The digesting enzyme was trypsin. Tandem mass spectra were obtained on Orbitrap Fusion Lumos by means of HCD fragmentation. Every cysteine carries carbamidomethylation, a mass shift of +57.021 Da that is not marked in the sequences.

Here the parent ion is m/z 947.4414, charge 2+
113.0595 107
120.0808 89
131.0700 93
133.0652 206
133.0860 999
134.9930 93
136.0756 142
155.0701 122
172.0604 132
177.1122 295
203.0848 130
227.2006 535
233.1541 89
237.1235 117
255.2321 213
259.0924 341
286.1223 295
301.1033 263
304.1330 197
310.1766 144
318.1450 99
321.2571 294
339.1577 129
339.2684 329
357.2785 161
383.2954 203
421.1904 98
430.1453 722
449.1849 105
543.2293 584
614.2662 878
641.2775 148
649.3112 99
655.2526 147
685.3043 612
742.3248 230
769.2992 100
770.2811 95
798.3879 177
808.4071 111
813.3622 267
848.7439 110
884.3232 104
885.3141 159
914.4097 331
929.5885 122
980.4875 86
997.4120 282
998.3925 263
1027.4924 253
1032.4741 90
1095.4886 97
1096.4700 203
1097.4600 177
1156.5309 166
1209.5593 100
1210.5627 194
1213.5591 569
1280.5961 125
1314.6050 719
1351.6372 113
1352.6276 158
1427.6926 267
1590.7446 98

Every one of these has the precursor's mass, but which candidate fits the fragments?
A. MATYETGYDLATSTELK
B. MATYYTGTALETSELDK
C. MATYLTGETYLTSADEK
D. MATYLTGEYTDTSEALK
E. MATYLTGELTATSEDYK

MATYLTGELTATSEDYK, labeled E. Ion types: b and y; matched: 4 for A, 4 for B, 8 for C, 8 for D and 13 for E.

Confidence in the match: very strong, 99%
Annotation: 136.0756: Y immonium, 203.0848: b2, 286.1223: b3-H2O, 304.1330: b3, 310.1766: y2, 449.1849: b4-H2O, 641.2775: y5, 742.3248: y6, 813.3622: y7, 914.4097: y8, 1027.4924: y9, 1156.5309: y10, 1213.5591: y11, 1314.6050: y12, 1427.6926: y13, 1590.7446: y14